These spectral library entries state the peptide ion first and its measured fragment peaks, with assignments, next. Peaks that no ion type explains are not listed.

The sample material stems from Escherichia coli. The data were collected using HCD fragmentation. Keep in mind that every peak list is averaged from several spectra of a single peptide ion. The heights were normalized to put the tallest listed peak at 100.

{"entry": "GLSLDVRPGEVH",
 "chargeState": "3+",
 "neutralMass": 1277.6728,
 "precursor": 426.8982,
 "moz": [143.118,155.082,156.077,171.113,237.135,240.135,255.146,256.177,258.145,284.125,316.150,383.195,397.219,454.733,538.261,554.791,694.363,793.435,908.459],
 "abundance": [100,3,94,19,6,3,14,4,3,5,7,4,24,8,9,9,4,6,10],
 "label": ["a2","internal PG","y1","b2","y2-18","b3-18","y2","internal VR","b3","internal PGE","internal SLD","internal PGEV","y7^2+","y8^2+","y5","y10^2+","y6","y7","y8"]}
ID confidence: 0.99

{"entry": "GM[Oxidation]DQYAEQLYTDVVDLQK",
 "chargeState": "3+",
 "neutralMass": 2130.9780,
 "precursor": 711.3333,
 "moz": [147.113,201.087,201.123,205.064,217.082,229.118,240.097,244.093,257.160,258.108,258.144,275.171,316.150,320.090,329.145,388.255,391.128,429.198,448.149,503.281,602.350,611.212,618.253,682.248,701.418,811.289,816.445,917.493,939.350,1052.432,1062.547,1066.489,1080.552,1193.642],
 "abundance": [21,13,25,18,11,25,20,21,10,14,20,18,14,16,11,26,7,7,12,45,49,23,8,18,31,11,52,100,26,16,16,33,50,12],
 "label": ["y1","internal AE","internal DL-28","b2","internal TD","internal DL","internal EQ-18","internal DQ","y2-18","internal EQ","y2-17","y2","internal TDV","b3","internal AEQ","y3","internal M[Oxidation]DQ","internal DVVD","b4","y4","y5","b5","b6-64","b6","y6","b7","y7","y8","b8","b9","y9-18","precursor^2+","y9","y10"]}
ID confidence: 0.99

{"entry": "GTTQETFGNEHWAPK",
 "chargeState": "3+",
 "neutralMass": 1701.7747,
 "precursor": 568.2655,
 "moz": [120.081,129.102,130.086,131.081,141.066,147.113,159.076,159.091,185.092,203.102,212.103,226.154,230.113,242.113,244.165,315.203,469.726,501.283,543.262,593.786,638.347,649.300,658.304,713.822,767.381,881.427,938.447,1085.515,1186.559],
 "abundance": [64,62,24,30,16,34,26,16,19,29,23,22,42,24,100,33,31,24,38,31,20,25,23,31,11,10,45,21,14],
 "label": ["imm(F)","y1-18","y1-17","a2","b2-18","y1","b2","imm(W)","internal TT-18","internal TT","internal TQ-18","y2-18","internal TQ","b3-18","y2","y3","y8^2+","y4","y9^2+","y10^2+","y5","y11-18^2+","y11^2+","y12-17^2+","y6","y7","y8","y9","y10"]}
ID confidence: 0.99

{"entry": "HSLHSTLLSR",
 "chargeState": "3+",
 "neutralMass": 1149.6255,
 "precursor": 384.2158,
 "moz": [158.092,175.119,187.144,199.180,207.088,215.141,225.098,227.176,238.124,245.125,262.150,272.633,281.641,320.172,323.159,358.209,375.236,398.228,445.251,447.246,475.239,488.319,589.363,676.399],
 "abundance": [24,100,14,38,14,10,91,14,59,31,34,26,10,31,22,17,87,14,68,18,15,77,45,49],
 "label": ["y1-17","y1","internal TL-28","internal LL-28","b2-18","internal TL","b2","internal LL","b4^2+","y2-17","y2","b5-18^2+","b5^2+","b3-18","b6-18^2+","y3-17","y3","y7-18^2+","b8^2+","a4","b4","y4","y5","y6"]}
ID confidence: 0.99

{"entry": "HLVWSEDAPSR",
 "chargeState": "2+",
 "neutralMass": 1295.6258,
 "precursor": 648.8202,
 "moz": [102.055,110.072,112.087,157.098,175.119,185.092,223.155,251.150,332.208,350.218,430.241,545.269,761.342,947.419,1046.490,1159.576],
 "abundance": [10,100,4,4,19,5,48,60,23,14,24,4,9,28,37,9],
 "label": ["imm(E)","imm(H)","imm(R-17)","internal PS-28","y1","internal PS","a2","b2","b3-18","b3","y4","y5","y7","y8","y9","y10"]}
ID confidence: 0.99

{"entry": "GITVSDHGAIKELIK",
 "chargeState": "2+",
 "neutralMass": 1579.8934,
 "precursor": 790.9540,
 "moz": [110.073,129.103,130.087,143.119,147.114,171.114,173.130,201.125,242.188,243.137,254.152,260.199,272.163,353.221,373.284,502.328,504.818,562.330,595.818,596.843,604.823,605.846,630.425,655.383,661.365,682.359,696.904,705.906,710.355,717.908,743.512,767.376,781.952,814.549,838.414,871.568,951.496,1008.628,1079.595,1123.659,1190.632,1208.642,1210.687,1309.763,1321.727,1410.812,1434.809],
 "abundance": [30,98,33,72,79,57,24,20,14,12,66,61,100,48,32,25,39,13,15,14,40,40,24,34,45,18,14,73,27,21,14,13,56,13,45,55,88,64,19,27,24,12,78,19,35,14,19],
 "label": ["imm(H)","y1-18","y1-17","a2","y1","b2","internal TV-28","internal TV","y2-18","internal EL","b3-18","y2","b3","b4-18","y3","y4","y9^2+","y10^2+","b12-18^2+","y11-18^2+","b12^2+","y11^2+","y5","y12^2+","b13^2+","a7","y13-18^2+","y13^2+","b7","b14^2+","y6","b8","precursor-18^2+","y7","b9","y8","b10","y9","b11","y10","b12-18","b12","y11","y12","b13","y13","b14"]}
ID confidence: 0.99